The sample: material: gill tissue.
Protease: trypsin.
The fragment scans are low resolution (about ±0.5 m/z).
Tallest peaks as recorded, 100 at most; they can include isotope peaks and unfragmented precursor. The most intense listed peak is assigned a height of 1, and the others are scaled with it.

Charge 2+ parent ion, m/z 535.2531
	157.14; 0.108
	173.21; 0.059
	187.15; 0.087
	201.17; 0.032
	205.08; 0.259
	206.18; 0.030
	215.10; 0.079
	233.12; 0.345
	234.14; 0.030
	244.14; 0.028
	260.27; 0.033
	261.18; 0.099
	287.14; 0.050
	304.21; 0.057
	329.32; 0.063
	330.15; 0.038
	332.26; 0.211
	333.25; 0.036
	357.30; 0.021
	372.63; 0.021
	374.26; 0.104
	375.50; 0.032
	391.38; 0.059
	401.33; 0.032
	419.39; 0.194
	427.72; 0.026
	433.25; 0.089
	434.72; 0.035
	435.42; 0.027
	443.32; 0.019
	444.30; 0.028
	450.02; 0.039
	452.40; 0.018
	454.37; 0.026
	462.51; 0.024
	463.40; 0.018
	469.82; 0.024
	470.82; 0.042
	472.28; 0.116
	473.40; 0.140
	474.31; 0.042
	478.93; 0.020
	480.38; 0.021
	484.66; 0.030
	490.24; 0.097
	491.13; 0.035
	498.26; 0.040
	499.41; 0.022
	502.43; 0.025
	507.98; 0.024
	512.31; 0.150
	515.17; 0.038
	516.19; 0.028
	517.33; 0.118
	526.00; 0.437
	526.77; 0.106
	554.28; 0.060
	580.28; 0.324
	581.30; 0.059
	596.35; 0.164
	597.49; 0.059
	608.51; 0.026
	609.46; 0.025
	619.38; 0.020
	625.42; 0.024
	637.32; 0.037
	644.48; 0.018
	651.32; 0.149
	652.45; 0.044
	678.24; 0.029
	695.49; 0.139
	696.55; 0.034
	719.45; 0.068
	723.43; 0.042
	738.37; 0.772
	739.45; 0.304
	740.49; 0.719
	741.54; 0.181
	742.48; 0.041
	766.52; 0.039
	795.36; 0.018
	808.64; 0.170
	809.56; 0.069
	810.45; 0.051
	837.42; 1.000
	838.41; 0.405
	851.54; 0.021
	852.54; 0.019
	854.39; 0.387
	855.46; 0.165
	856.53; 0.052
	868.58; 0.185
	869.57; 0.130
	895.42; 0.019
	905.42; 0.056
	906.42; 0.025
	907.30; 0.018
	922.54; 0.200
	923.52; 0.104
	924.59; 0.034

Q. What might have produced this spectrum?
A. TMVSAFEER
Certainty: 0.99

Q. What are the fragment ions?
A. 157.14 y1-H2O, 205.08 a2, 215.10 b2-H2O, 233.12 b2, 287.14 y2-NH3, 332.26 b3, 433.25 y3, 472.28 b5-H2O, 490.24 b5, 491.13 b5 iso1, 526.00 parent-H2O++, 580.28 y4, 581.30 y4 iso1, 619.38 b6-H2O, 637.32 b6, 651.32 y5, 652.45 y5 iso1, 738.37 y6, 739.45 y6 iso1, 766.52 b7, 837.42 y7, 838.41 y7 iso1, 895.42 b8